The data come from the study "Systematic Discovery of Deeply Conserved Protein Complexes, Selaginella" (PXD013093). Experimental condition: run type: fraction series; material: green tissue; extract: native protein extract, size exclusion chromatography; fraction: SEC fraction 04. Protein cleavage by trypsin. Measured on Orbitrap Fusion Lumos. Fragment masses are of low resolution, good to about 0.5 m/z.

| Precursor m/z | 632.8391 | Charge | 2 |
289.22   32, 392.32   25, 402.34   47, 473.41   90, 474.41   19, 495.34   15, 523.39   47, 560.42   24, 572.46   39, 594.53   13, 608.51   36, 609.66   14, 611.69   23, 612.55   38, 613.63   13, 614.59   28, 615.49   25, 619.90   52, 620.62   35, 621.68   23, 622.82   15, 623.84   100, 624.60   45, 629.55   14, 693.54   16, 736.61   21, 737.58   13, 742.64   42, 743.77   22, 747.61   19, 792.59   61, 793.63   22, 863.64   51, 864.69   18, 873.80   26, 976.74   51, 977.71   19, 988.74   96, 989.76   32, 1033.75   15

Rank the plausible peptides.
IYDMIGVALGGR
Assignment confidence: firm
Other contenders: -

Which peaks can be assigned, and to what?
623.84 -> precursor-H2O²⁺, 988.74 -> y10, 473.41 -> y5, 792.59 -> b7, 863.64 -> b8, 976.74 -> b9, 402.34 -> y4, 523.39 -> b4, 742.64 -> y8, 572.46 -> y6, 608.51 -> a5, 989.76 -> y10+i, 289.22 -> y3, 873.80 -> y9, 392.32 -> b3, 793.63 -> b7+i, 743.77 -> y8+i, 474.41 -> y5+i, 977.71 -> b9+i, 864.69 -> b8+i, 693.54 -> b6, 495.34 -> a4, 1033.75 -> b10, 629.55 -> y7

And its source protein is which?
Uncharacterized protein CR88-2 (CR88-2, D8TAK0), residues 758 to 769; the same sequence is also encoded elsewhere (other genes: 1).

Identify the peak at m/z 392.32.
m/z 392.32, ion b3, the first 3 residues (IYD), charge 1+.

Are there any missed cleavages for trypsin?
No missed sites.

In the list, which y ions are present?
y3, y4, y5, y6, y7, y8, y9 and y10.